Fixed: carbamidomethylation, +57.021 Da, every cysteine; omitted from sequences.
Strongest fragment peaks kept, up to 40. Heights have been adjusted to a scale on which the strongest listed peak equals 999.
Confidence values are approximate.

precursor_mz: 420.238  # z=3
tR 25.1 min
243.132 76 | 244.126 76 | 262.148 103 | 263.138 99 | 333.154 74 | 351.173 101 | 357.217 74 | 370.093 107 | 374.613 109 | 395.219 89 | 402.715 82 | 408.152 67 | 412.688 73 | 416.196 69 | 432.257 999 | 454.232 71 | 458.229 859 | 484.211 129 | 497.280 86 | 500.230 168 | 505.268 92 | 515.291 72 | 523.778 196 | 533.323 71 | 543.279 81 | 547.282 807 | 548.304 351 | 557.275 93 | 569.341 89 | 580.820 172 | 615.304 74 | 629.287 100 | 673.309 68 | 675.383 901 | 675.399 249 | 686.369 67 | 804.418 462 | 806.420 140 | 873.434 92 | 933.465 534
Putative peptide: VLLEEKDGLSR
ID confidence: near certain, 99%
Monoisotopic mass: 1257.6929 Da
Bond coverage: 7 of 10
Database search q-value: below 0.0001
Species: Caulobacter vibrioides
Observed mass: 1257.692 Da
Peak labels: {"243.132": "internal LE", "262.148": "y2", "402.715": "y7^2", "432.257": "y4", "458.229": "y8-H2O^2", "523.778": "y9^2", "547.282": "y5", "675.383": "y6", "804.418": "y7", "933.465": "y8"}

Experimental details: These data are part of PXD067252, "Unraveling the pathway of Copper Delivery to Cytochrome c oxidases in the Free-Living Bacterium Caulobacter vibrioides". The sample comes from Caulobacter vibrioides NA1000. The sample: strain: NA1000; material: whole cells. The peptides result from digestion with trypsin. For these measurements the instrument was timsTOF Pro.